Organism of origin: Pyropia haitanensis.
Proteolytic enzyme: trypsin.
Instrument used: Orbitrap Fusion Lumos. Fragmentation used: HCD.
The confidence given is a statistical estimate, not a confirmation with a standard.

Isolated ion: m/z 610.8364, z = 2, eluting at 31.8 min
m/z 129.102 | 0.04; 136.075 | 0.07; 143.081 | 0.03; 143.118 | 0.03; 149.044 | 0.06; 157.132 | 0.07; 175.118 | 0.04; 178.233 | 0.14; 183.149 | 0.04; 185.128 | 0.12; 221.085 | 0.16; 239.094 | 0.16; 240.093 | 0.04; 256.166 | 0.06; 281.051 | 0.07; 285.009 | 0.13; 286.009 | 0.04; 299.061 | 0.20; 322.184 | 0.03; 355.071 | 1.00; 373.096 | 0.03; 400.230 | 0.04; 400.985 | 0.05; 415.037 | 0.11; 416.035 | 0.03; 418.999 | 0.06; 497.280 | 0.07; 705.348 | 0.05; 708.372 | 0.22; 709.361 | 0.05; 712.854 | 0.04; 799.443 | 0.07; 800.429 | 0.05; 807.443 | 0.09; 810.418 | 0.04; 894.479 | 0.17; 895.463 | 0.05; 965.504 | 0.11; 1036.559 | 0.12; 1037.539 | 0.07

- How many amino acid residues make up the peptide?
  It has 12 residues.

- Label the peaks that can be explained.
  157.132 a2; 175.118 y1; 185.128 b2; 256.166 b3; 322.184 y2; 708.372 y6; 807.443 y7; 894.479 y8; 965.504 y9; 1036.559 y10

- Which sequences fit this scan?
  LAAASVGTVEFR 0.99